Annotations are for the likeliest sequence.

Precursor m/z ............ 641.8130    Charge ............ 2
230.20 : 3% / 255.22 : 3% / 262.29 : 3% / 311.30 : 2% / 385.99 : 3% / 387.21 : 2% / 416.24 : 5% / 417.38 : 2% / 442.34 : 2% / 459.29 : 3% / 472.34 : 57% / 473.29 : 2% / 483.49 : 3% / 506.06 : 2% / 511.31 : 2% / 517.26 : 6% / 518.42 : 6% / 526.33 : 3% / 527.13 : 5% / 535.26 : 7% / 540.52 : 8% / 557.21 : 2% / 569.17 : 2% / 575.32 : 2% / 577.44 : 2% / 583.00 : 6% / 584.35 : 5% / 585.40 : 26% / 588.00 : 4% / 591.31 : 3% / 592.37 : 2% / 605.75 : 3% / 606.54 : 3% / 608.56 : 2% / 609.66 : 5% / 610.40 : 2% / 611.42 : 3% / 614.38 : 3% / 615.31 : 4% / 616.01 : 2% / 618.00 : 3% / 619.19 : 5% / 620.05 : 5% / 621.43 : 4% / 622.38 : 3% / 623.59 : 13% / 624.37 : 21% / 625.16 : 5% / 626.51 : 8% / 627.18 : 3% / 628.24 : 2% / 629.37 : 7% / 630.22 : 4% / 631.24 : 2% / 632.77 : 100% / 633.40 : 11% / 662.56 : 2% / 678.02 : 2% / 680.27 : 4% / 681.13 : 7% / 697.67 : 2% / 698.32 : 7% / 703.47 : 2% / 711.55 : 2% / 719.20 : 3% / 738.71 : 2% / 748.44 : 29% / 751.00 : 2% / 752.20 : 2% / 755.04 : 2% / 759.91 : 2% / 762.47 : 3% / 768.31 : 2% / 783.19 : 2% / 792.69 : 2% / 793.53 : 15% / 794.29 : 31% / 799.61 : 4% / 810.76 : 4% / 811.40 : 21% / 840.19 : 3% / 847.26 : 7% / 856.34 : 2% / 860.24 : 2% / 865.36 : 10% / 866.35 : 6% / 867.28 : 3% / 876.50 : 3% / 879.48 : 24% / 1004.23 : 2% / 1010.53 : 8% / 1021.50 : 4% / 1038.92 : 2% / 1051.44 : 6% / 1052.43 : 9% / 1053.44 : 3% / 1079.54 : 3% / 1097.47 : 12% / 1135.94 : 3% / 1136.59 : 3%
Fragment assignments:
255.22: b3-H2O
262.29: y2
472.34: y4
473.29: y4 M+1
517.26: b5-H2O
535.26: b5
540.52: y9-H2O(2+)
585.40: y5
632.77: parent-H2O(2+)
680.27: b6-H2O
698.32: b6
748.44: y6
794.29: b7-NH3
811.40: b7
879.48: y7
1010.53: y8
1021.50: b9
1079.54: y9-H2O
1097.47: y9
1136.59: b10
Candidate: ANSMMYLPIDK (99%)
Molecular formula: C56H91N13O17S2; Monoisotopic mass: 1281.6097 Da; Share of listed intensity explained: 53%; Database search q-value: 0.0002; Residues whose order the peaks leave open: A1-N2, P8-I9

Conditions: The study's record names Bathymodiolus thermophilus and Bathymodiolus azoricus. Experimental condition: material: gill tissue. The peptides result from digestion with trypsin. Fragment m/z values are accurate only to about 0.5.